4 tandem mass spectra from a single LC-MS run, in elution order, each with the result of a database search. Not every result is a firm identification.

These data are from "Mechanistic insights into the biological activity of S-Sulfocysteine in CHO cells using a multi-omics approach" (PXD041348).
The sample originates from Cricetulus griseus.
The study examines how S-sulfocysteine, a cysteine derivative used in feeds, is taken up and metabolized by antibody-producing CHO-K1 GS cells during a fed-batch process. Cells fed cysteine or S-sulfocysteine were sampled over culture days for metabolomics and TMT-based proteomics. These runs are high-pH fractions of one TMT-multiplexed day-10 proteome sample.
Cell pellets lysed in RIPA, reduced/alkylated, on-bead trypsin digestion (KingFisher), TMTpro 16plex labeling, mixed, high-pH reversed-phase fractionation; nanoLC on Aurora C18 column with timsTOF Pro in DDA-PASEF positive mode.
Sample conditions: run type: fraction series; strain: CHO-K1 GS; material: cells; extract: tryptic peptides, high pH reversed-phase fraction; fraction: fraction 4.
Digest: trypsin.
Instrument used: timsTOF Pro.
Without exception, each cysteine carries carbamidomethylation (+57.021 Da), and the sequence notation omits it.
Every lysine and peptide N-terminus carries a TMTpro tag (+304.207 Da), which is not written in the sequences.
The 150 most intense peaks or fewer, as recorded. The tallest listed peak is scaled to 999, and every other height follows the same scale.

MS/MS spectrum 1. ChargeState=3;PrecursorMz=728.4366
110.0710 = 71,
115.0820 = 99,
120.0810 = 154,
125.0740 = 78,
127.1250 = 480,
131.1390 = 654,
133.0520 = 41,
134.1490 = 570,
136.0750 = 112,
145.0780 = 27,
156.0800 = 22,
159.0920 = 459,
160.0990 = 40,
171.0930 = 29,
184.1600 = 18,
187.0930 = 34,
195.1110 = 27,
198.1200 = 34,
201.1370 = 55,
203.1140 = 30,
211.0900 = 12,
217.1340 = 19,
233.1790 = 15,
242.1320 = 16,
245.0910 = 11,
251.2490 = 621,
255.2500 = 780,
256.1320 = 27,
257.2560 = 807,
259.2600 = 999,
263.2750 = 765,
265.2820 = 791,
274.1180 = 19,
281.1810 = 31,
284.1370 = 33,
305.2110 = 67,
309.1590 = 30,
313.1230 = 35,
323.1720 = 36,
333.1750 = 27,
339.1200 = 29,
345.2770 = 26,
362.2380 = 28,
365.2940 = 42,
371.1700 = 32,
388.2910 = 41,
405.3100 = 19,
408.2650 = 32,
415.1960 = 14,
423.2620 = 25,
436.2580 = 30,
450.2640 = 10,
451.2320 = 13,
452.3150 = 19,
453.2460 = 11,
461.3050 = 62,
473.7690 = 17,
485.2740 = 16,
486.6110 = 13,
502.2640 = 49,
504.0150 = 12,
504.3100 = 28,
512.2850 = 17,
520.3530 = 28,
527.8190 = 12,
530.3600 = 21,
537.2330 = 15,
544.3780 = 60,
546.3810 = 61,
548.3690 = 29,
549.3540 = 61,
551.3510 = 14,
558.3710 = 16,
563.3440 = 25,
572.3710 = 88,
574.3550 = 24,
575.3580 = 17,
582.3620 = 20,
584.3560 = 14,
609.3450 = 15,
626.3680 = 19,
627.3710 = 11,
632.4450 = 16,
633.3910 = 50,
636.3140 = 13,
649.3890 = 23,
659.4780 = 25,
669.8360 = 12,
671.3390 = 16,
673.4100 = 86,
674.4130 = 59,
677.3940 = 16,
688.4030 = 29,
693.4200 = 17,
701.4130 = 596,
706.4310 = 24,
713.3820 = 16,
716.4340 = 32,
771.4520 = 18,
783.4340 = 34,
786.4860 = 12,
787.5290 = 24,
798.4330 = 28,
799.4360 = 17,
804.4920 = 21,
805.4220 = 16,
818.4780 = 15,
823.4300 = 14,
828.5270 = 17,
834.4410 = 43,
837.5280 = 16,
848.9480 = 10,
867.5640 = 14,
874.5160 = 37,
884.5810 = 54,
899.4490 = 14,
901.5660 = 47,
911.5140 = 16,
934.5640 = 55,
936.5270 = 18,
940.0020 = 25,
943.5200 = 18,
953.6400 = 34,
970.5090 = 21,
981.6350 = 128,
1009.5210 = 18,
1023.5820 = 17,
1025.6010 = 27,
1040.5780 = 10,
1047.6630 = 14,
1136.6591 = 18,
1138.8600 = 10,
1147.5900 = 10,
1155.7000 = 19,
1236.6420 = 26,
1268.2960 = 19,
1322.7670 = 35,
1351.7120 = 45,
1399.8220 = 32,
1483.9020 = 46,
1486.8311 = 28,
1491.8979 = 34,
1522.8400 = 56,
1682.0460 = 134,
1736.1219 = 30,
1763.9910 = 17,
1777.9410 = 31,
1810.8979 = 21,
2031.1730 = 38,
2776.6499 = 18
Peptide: GPLEPPQIIKPWSL (50%)
Ions assigned: 502.26 y4, 934.56 y5 +K, 693.42 y9++, 362.24 b1 +G, 572.37 b3 +PL, 701.41 b4 +E, 1023.58 b7 +PPQ, 1136.66 b8 +I, 1682.05 b10 +IK, 544.38 a3, 159.09 W immonium, 305.21 cleaved tag, 127.13 tag reporter, 131.14 tag reporter, 134.15 tag reporter

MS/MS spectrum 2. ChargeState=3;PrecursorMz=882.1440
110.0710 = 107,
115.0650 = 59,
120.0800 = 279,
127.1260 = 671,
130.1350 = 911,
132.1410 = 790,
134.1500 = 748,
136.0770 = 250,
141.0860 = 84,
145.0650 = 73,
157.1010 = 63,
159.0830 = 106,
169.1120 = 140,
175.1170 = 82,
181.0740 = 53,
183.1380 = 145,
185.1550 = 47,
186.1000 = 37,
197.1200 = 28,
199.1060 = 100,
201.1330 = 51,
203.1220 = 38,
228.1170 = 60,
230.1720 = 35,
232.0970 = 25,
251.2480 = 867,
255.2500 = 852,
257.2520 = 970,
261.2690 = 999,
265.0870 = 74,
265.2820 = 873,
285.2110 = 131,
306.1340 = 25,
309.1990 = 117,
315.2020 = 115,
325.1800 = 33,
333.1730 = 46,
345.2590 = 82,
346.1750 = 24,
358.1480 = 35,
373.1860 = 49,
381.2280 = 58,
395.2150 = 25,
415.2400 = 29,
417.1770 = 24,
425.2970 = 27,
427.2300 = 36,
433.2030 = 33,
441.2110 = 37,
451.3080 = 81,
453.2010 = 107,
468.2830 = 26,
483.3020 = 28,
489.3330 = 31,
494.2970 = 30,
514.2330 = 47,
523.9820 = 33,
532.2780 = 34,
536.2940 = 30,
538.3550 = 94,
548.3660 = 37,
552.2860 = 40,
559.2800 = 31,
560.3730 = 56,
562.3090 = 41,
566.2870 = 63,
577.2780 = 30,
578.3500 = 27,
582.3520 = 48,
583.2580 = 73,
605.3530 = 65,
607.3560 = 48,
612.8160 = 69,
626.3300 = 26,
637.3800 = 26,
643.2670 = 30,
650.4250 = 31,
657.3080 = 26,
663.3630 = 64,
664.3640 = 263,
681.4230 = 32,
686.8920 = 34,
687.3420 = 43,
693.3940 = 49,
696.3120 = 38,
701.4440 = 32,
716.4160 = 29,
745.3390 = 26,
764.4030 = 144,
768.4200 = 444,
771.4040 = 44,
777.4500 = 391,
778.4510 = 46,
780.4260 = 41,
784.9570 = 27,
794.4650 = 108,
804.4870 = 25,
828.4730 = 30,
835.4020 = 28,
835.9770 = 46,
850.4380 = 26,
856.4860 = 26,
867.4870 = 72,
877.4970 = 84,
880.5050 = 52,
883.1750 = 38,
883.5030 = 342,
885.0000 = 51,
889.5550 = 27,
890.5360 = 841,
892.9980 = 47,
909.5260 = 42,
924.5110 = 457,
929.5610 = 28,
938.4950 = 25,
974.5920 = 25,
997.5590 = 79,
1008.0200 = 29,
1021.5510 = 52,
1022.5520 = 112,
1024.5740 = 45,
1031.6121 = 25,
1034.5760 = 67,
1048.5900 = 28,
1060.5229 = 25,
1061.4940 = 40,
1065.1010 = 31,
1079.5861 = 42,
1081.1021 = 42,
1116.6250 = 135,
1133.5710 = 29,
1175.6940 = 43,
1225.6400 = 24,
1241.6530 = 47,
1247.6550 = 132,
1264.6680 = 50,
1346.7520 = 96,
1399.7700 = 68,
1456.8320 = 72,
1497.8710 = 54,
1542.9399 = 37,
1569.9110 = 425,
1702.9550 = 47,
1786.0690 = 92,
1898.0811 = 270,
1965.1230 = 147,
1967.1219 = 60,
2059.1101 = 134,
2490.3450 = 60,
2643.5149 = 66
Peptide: DMIILPEMVGSMVGVYN[Ammonia-loss]GK (70%)
Ions assigned: 605.35 y3 +N[Ammonia-loss]GK, 768.42 y4 +Y, 867.49 y5 +V, 924.51 y6 +G, 1241.65 y9 +SMV, 664.36 b3 +DMI, 777.45 b4 +I, 890.54 b5 +L, 1116.63 b7 +PE, 1247.66 b8 +M, 1346.75 b9 +V, 612.82 y9-NH3++, 417.18 int EMVG, 514.23 int PEMVG, 136.08 Y immonium, 127.13 tag reporter, 130.14 tag reporter, 132.14 tag reporter, 134.15 tag reporter, 778.45 b4 isotope

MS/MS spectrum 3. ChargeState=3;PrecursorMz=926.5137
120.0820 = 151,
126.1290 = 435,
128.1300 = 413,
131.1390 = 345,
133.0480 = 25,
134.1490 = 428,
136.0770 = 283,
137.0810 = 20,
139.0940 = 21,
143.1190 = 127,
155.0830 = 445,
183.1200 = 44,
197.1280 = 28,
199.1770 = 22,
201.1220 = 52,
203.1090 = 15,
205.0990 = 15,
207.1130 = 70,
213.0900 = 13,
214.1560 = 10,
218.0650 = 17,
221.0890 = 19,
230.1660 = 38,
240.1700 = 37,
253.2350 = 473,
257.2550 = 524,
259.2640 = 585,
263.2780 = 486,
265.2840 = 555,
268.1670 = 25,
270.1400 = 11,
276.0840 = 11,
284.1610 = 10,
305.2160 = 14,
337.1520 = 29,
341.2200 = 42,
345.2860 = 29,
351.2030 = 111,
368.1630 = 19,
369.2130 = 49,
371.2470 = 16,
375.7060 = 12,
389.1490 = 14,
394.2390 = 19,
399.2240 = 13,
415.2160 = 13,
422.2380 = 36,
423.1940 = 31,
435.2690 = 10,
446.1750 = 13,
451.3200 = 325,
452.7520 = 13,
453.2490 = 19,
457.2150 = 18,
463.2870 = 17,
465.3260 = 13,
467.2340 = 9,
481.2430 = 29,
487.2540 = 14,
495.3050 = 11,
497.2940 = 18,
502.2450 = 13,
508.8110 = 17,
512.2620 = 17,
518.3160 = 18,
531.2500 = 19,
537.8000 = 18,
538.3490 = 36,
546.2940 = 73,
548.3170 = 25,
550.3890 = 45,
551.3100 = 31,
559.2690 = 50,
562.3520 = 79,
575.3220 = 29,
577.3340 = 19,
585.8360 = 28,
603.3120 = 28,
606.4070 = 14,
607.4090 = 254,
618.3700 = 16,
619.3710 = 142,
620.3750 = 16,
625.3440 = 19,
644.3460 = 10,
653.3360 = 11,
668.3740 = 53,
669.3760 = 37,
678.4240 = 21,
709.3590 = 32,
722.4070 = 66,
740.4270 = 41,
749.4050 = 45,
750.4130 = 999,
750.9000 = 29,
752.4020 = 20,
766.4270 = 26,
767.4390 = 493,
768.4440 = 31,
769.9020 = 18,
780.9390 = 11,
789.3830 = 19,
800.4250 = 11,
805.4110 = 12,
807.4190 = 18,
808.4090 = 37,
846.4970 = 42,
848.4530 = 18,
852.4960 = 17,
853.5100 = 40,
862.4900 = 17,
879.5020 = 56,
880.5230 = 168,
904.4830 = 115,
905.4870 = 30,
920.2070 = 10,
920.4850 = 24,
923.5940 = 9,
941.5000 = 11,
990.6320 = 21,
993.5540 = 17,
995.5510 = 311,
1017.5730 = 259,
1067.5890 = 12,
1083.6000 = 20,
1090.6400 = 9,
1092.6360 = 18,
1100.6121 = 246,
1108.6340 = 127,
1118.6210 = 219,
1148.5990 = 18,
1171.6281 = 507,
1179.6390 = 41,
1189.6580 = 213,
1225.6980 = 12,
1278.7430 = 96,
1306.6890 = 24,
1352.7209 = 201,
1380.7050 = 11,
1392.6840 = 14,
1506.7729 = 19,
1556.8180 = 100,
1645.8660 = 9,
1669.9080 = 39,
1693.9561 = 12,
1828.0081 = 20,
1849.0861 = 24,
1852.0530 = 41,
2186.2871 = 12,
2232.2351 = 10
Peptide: GTVGMPGLTAYFGLLDICGVK (99%)
Theoretical neutral mass: 2776.5153 Da
Ions assigned: 451.32 y1 +K, 550.39 y2 +V, 607.41 y3 +G, 767.44 y4 +C, 880.52 y5 +I, 995.55 y6 +D, 1108.63 y7 +L, 1278.74 y9 +GL, 463.29 b2 +GT, 562.35 b3 +V, 619.37 b4 +G, 750.41 b5 +M, 904.48 b7 +PG, 1017.57 b8 +L, 1118.62 b9 +T, 1189.66 b10 +A, 1352.72 b11 +Y, 1556.82 b13 +FG, 1669.91 b14 +L, 375.71 y4-NH3++, 1100.61 b9-H2O, 155.08 int PG, 201.12 int TV, 205.10 int FG, 268.17 int PGL, 368.16 int YFG, 369.21 int PGLT, 389.15 int DIC, 399.22 int GLLD, 481.24 int YFGL, 603.31 int PGLTAY, 120.08 F immonium, 136.08 Y immonium, 305.22 cleaved tag, 126.13 tag reporter, 128.13 tag reporter, 131.14 tag reporter, 134.15 tag reporter, 137.08 Y immonium isotope, 620.38 b4 isotope, 768.44 y4 isotope, 905.49 b7 isotope

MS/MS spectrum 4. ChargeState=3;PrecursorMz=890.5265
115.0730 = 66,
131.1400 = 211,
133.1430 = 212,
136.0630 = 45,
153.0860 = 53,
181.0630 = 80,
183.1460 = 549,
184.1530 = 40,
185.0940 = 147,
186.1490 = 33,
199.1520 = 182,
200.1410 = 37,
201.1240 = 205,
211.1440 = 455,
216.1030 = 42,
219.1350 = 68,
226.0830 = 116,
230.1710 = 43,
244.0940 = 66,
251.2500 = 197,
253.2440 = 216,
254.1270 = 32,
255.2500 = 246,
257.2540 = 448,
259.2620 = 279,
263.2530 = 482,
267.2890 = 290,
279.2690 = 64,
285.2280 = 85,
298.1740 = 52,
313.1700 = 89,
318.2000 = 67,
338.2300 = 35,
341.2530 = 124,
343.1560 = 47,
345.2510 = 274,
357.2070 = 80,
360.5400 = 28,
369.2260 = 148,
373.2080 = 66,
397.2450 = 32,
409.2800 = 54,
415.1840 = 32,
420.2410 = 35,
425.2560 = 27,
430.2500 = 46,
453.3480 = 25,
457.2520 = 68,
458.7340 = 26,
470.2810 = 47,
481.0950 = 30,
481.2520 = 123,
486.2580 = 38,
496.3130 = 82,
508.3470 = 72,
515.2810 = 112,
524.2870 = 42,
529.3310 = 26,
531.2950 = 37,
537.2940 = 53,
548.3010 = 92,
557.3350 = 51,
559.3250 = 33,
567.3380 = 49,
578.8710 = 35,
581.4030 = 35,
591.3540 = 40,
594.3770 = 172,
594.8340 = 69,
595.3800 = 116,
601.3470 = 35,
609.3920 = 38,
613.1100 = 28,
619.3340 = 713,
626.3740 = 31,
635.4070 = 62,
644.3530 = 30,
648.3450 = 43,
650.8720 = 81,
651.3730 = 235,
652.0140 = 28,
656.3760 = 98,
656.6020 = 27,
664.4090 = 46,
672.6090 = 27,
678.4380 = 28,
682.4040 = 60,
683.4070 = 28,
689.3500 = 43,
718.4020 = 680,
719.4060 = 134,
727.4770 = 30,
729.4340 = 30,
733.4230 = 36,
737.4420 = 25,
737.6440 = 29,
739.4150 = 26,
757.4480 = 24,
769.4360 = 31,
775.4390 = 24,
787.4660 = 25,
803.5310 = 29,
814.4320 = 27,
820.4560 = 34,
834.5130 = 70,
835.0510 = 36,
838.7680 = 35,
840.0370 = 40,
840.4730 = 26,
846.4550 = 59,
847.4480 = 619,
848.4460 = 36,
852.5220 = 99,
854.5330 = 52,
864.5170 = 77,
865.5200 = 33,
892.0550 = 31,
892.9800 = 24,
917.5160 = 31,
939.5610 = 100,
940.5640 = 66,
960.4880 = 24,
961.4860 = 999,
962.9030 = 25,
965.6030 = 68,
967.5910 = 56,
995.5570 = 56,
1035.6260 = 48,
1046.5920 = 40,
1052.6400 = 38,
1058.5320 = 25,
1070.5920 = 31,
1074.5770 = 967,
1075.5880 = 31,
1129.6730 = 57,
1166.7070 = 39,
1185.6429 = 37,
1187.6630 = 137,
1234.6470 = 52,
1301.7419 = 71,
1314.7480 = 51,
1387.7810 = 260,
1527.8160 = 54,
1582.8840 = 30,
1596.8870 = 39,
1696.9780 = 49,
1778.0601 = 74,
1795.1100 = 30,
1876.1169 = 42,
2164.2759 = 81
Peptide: DQAVENILLSPLVVVSSLGLVSL (99%)
Theoretical neutral mass: 2668.5587 Da
Ions assigned: 219.14 y2 +SL, 318.20 y3 +V, 420.24 b1 +D, 548.30 b2 +Q, 619.33 b3 +A, 718.40 b4 +V, 847.45 b5 +E, 961.49 b6 +N, 1074.58 b7 +I, 1187.66 b8 +L, 1387.78 b10 +LS, 1696.98 b13 +PLV, 201.12 y2-H2O, 757.45 y8-H2O, 1778.06 b14-H2O, 2164.28 b18-H2O, 298.17 int LSP, 373.21 int VVSS, 397.25 int SPLV, 409.28 int PLVV, 508.35 int PLVVV, 595.38 int PLVVVS, 131.14 tag reporter, 133.14 tag reporter, 719.41 b4 isotope, 848.45 b5 isotope, 1075.59 b7 isotope